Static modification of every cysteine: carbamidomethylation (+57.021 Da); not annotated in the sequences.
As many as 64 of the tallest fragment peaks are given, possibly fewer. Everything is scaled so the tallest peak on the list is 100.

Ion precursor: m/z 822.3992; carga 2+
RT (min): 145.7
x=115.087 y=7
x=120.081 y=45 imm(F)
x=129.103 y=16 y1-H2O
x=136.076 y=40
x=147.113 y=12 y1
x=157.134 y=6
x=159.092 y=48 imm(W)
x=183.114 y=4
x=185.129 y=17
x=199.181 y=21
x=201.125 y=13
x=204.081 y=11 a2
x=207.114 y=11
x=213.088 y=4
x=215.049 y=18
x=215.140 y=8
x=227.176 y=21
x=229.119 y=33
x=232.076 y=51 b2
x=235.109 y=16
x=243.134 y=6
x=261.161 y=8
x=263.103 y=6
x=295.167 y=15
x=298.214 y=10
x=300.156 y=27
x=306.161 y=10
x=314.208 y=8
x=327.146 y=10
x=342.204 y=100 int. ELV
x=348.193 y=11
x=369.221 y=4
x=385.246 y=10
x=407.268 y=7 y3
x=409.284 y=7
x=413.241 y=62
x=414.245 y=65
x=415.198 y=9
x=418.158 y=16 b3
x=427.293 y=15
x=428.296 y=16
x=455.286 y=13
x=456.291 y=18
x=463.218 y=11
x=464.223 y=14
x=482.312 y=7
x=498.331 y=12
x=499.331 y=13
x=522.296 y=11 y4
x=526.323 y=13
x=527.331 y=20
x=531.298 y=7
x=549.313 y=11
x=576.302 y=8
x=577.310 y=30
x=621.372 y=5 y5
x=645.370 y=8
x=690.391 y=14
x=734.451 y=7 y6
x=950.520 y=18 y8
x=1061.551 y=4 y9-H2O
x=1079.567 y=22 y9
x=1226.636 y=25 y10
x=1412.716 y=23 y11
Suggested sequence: ACWFESELVDFLK [99%]
PTMs: only the fixed ones
Theoretical neutral mass: 1642.7701 Da
Share of listed intensity explained: 37%
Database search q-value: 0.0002

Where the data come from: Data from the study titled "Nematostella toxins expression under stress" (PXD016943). The sample was taken from Nematostella vectensis. Recorded for this sample: material: whole polyps (3 females pooled); strain: North Carolina population; treatment: control (20 °C, normal conditions). Proteins were proteolysed with trypsin. The instrument was Q Exactive, and the fragmentation method was HCD.